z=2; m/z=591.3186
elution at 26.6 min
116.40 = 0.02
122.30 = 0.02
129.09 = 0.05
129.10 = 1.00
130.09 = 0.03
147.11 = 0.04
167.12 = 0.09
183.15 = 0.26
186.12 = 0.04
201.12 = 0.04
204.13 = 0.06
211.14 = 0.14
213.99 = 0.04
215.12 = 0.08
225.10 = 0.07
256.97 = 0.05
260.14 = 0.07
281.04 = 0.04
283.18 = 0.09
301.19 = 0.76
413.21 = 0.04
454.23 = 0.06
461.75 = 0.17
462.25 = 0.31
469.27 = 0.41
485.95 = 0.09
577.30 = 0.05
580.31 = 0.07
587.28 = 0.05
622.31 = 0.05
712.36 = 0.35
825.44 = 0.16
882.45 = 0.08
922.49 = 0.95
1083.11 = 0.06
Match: KMPINEPAPGK
Estimated probability: 0.99
Modifications: none
Chemical formula: C52H88N14O15S
Mass error: -4.0 ppm
Intensity explained: 80%
From protein: 4-hydroxyphenylpyruvate dioxygenase (HPD, P32754)
Residues: 237-247
Observed mass: 1180.623 Da
Annotated peaks: 129.10 y1-H2O | 922.49 y9 | 301.19 y3 | 469.27 y5 | 712.36 y7 | 183.15 int(PI-CO) | 461.75 y9^2 | 825.44 y8 | 211.14 int(PI) | 283.18 y3-H2O | 260.14 b2 | 580.31 y6-H2O | 204.13 y2 | 454.23 int(PINE) | 622.31 int(PINEPA) | 147.11 y1 | 186.12 y2-H2O | 130.09 y1-NH3

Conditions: Origin (species): Homo sapiens. How were the ions fragmented? By HCD.